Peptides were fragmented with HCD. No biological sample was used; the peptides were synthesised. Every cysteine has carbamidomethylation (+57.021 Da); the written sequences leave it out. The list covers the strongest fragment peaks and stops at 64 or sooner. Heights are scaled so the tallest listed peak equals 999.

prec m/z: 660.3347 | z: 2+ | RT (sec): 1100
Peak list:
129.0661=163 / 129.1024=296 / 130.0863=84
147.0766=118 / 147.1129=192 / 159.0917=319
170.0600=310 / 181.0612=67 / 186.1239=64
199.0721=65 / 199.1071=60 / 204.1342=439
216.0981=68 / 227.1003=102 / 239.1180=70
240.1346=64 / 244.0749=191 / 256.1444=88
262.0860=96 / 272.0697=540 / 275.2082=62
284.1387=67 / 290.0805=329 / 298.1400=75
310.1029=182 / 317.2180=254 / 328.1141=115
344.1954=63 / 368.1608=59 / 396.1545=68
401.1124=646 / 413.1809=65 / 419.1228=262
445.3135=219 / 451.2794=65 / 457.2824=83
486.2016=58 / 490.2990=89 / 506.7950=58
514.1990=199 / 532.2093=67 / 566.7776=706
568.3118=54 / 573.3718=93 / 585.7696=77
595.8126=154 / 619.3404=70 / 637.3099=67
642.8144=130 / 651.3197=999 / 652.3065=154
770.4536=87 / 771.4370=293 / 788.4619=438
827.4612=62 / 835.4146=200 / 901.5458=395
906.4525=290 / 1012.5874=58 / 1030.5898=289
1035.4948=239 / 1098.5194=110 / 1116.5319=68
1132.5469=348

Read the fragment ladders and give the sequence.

With m/z 660.3347 and charge 2+, the precursor has a neutral mass of 1318.655 Da.

In the y series, reading runs from the C-terminus and begins at water plus a proton (19.018):
y1 147.1129: +128.0951 = K
y2 204.1342: +57.0213 = G
y3 317.2180: +113.0838 = L/I
y4 445.3135: +128.0955 = K
y5 573.3718: +128.0583 = Q
y7 788.4619: +215.0901 = a gap that fits N + T, or Q + S (order open)
y8 901.5458: +113.0839 = L/I
y9 1030.5898: +129.0440 = E
Step from the final y ion to the whole peptide (MH+): 289.07 = a gap that fits C(+57.02) + E (order open)

b series, read from the N-terminus, starting from a proton (1.007):
b2 290.0805: +289.0732 = a gap that fits C(+57.02) + E (order open)
b3 419.1228: +129.0423 = E
b4 532.2093: +113.0865 = L/I
b 1116.5319: +584.3226 = residues left unassigned
Mass difference, last b ion to MH+ minus H2O: 185.12 = a gap that fits G + K (order open)

These singly charged ions give only part of the sequence: <gap 289.0732>EL<gap 215.0901>QKLGK. I and L are not distinguished.

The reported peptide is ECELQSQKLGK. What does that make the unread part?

EC[Carbamidomethyl] weighs 289.073, for the gap of 289.0732.
QS weighs 215.091, for the gap of 215.0901.
Its calculated mass is 1318.655 Da, and the precursor gives 1318.655.

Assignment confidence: 0.99
Fragment assignments: y1-H2O (129.10), y1-NH3 (130.09), y1 (147.11), y2-H2O (186.12), y2 (204.13), int QS (216.10), a2 (262.09), b2-H2O (272.07), b2 (290.08), y3 (317.22), int SQK (344.20), b3-H2O (401.11), b3 (419.12), y4 (445.31), y8++ (451.28), y9-H2O++ (506.80), b4-H2O (514.20), b4 (532.21), y5 (573.37), y10++ (595.81), y7-H2O (770.45), y7-NH3 (771.44), y7 (788.46), y8 (901.55), y9-H2O (1012.59), y9 (1030.59), b9-H2O (1098.52), b9 (1116.53)